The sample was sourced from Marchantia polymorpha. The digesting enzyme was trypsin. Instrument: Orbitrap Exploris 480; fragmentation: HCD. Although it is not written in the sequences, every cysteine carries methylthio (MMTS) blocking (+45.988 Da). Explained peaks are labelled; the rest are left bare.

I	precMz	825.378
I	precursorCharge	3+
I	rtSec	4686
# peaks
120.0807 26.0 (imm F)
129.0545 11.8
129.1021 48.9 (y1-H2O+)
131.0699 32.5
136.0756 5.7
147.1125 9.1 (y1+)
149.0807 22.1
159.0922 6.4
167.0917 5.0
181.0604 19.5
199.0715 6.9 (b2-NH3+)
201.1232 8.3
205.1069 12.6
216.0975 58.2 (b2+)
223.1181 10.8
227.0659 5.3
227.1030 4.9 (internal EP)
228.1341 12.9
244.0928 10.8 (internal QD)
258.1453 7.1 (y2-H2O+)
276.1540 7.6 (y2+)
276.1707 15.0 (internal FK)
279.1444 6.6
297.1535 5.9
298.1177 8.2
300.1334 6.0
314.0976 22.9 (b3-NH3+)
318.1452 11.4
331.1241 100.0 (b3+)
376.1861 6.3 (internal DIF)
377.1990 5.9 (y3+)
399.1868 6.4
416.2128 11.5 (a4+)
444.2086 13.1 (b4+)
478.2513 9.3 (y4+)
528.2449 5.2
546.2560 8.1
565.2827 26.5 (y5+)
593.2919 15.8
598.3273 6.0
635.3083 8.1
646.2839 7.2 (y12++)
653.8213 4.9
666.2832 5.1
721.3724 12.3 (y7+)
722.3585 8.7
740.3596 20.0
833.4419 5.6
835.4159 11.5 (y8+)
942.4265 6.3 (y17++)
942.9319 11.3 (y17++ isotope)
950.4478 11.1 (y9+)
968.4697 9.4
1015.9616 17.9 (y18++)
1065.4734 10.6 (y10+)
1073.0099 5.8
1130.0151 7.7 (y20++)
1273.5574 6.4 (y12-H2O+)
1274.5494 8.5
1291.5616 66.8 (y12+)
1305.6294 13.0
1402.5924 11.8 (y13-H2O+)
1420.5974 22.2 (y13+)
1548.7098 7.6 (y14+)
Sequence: SQDIFSTFKEPEDDNGVSTTEK
Posterior probability: 99%
Modified residues: none; Monoisotopic mass: 2473.1133 Da; Matched intensity: 65%; Bond coverage: 16 of 21; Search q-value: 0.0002; Taxon: Marchantia polymorpha; Observed mass: 2473.112 Da; Specificity: one end was not made by the enzyme; Stretches of unproven order: S1-Q2, S6-F8, P11-E12, G16-V17